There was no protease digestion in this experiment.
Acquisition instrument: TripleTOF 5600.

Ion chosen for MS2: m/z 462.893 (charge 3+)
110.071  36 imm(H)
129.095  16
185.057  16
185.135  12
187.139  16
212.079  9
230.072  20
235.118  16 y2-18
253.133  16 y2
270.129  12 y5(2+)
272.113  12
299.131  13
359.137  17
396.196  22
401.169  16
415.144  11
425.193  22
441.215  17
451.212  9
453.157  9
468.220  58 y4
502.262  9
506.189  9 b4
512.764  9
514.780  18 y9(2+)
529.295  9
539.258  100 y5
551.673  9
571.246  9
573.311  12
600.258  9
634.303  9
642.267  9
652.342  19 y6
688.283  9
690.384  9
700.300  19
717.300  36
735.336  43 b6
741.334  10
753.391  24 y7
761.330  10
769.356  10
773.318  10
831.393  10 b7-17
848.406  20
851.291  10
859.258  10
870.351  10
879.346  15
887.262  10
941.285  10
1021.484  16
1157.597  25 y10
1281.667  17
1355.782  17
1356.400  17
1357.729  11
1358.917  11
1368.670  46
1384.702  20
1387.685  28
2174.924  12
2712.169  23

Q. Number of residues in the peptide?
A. Peptide length = 12 residues.

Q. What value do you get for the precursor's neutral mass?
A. The expression (m/z − 1.00728) × 3 evaluates to 1385.657 Da.

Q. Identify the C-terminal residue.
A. P = proline.

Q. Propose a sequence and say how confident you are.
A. DNEFKTIASQHP (99%)

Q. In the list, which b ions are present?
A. b4 and b6.

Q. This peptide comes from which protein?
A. NADPH oxidase 2 (CYBB, P04839), residues 517 to 528.

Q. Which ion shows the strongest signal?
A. The annotation at m/z 539.258 is y5, which stands for the last 5 residues (ASQHP), charge 1+.